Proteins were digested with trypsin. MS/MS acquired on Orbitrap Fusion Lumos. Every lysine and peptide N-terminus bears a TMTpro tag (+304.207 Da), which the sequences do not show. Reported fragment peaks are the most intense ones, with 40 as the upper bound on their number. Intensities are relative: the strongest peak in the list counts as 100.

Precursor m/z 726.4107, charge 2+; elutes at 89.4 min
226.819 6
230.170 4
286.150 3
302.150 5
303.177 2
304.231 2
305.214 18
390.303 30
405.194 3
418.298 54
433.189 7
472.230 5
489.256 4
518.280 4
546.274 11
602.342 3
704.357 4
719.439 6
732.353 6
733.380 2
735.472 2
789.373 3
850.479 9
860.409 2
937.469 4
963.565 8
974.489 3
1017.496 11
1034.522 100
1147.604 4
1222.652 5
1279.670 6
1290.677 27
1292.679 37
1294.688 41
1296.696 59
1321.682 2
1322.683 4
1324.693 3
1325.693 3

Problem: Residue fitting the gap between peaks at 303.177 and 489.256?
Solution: The gap is 186.079, which matches tryptophan (W), residue mass 186.079.

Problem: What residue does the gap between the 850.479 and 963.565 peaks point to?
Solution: Peak-to-peak difference 113.086; matches leucine or isoleucine (L/I), residue mass 113.084.

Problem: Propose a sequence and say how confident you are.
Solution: {"IPGFMLWGAR": "99%"}

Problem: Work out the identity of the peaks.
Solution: 1034.522 -> y9 | 418.298 -> b1 | 390.303 -> a1 | 305.214 -> tag ion | 1017.496 -> y9-17 | 546.274 -> int(PGFML) | 850.479 -> b5 | 963.565 -> b6 | 433.189 -> int(PGFM) | 719.439 -> b4 | 732.353 -> int(PGFMLW) | 472.230 -> y4-17 | 302.150 -> int(PGF) | 937.469 -> y8 | 489.256 -> y4 | 602.342 -> y5 | 286.150 -> y3-17 | 303.177 -> y3 | 733.380 -> y6

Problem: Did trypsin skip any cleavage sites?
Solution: None present.

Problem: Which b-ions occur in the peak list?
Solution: b1, b4, b5 and b6.